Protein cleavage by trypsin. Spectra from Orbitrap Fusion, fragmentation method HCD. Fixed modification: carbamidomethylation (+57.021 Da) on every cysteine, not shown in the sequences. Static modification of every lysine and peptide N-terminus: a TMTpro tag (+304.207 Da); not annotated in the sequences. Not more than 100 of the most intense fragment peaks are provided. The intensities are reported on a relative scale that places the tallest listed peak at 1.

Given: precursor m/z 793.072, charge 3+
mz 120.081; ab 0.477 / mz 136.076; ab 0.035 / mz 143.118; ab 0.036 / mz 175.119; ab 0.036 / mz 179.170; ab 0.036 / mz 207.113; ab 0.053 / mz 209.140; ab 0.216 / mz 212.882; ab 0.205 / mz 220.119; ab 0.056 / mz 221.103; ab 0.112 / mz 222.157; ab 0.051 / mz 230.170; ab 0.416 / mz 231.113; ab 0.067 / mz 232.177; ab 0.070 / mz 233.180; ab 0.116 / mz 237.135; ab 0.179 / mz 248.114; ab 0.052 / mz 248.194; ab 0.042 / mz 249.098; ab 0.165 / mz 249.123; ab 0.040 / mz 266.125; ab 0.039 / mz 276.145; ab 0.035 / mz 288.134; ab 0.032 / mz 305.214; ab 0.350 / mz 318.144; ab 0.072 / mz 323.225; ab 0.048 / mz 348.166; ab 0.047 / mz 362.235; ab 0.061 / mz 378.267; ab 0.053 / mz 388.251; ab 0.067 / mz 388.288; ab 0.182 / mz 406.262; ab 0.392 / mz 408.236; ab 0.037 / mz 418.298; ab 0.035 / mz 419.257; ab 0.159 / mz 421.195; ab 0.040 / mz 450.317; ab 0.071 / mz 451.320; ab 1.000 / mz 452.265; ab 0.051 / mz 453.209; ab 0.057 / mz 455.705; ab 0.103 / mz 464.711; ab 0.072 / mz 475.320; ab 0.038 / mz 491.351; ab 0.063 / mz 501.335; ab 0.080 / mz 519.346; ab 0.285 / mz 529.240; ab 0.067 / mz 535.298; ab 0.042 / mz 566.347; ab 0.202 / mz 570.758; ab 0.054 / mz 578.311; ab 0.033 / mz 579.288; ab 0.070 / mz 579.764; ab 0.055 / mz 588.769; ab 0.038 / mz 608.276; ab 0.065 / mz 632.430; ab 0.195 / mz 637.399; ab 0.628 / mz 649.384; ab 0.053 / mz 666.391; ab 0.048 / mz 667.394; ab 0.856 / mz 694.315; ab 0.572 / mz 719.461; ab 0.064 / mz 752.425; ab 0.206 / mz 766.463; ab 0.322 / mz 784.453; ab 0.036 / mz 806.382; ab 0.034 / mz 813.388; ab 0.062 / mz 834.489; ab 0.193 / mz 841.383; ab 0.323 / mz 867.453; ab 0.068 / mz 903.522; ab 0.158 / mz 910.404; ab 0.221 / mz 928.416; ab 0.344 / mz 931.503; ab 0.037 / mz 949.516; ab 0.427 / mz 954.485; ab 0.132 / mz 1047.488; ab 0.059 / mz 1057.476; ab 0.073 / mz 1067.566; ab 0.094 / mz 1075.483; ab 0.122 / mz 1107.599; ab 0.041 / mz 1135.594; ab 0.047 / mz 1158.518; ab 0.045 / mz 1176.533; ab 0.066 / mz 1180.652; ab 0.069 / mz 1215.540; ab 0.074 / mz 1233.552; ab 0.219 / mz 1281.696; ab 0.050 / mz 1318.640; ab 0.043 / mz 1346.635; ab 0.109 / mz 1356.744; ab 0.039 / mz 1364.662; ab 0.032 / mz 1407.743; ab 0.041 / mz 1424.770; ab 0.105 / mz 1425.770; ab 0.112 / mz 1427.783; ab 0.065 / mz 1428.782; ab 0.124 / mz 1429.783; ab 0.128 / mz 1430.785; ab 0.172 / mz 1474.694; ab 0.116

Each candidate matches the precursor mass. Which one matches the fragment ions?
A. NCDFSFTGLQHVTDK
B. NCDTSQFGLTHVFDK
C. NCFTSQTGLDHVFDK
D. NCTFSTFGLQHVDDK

The answer is A. The b and y ion matches total 17 for A, 5 for B, 4 for C and 4 for D.

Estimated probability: 0.99
Peak labels:
120.081: immonium F
209.140: internal HV-CO
231.113: internal FT-H2O
237.135: internal HV
249.123: internal FT
266.125: internal QH
305.214: whole tag
419.257: b1
451.320: y1
452.265: y5^2
453.209: internal HVTD
566.347: y2
579.288: b2
649.384: y3-H2O
667.394: y3
694.315: b3
766.463: y4
806.382: b11^2
813.388: a4
841.383: b4
903.522: y5
910.404: b5-H2O
928.416: b5
1047.488: a6
1057.476: b6-H2O
1075.483: b6
1158.518: b7-H2O
1176.533: b7
1215.540: b8-H2O
1233.552: b8
1318.640: a9
1346.635: b9
1474.694: b10
Likely co-fragmented peptide: TILSDDWK [z=2] - b2 519.346, b3 632.430, y2 637.399, b4 719.461, y3 752.425, b5 834.489, y4 867.453, b6 949.516, y5 954.485, y6 1067.566, b7 1135.594, y7 1180.652